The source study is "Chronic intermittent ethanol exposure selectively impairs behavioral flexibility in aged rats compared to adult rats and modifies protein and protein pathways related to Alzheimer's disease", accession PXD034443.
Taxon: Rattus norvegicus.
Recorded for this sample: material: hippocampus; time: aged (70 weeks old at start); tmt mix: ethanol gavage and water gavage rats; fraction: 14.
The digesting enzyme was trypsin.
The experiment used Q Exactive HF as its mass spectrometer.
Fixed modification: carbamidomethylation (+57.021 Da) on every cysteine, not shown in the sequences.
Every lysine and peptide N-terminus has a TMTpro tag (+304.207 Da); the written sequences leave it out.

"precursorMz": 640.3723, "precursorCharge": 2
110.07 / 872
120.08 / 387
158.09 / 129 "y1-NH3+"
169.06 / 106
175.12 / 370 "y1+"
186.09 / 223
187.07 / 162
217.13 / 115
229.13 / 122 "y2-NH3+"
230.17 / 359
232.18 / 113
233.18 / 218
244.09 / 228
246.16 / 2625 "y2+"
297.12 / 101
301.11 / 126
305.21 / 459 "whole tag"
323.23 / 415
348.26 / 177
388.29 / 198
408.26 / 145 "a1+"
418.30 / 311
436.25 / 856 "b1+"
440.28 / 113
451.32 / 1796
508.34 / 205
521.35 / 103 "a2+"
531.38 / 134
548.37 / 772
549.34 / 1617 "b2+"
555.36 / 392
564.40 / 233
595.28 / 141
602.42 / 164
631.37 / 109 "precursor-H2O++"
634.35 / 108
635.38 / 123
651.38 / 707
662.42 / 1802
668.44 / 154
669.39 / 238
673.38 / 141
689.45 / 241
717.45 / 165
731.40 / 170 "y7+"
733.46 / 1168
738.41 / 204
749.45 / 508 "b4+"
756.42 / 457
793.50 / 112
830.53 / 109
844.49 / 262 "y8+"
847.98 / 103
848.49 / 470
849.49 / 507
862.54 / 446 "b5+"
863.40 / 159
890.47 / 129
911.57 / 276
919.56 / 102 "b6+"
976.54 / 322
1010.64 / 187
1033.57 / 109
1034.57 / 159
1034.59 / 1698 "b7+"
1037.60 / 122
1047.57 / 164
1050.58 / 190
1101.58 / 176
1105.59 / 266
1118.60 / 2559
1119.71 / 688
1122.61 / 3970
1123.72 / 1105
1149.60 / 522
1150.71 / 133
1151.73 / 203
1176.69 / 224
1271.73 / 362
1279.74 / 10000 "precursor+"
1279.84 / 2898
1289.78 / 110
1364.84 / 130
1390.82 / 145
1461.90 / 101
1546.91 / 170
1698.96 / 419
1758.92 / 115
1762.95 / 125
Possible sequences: {"MISILGDAR": "confident"}
PTMs: only the fixed ones
Molecular formula: C49[13C]7H99N13[15N]2O16S
Mass error: +0.8 ppm
Cleavages seen: 7 of 8
Organism: Rattus norvegicus
Precursor neutral mass: 1278.730 Da
Order not fixed by the main ion series: S3-I4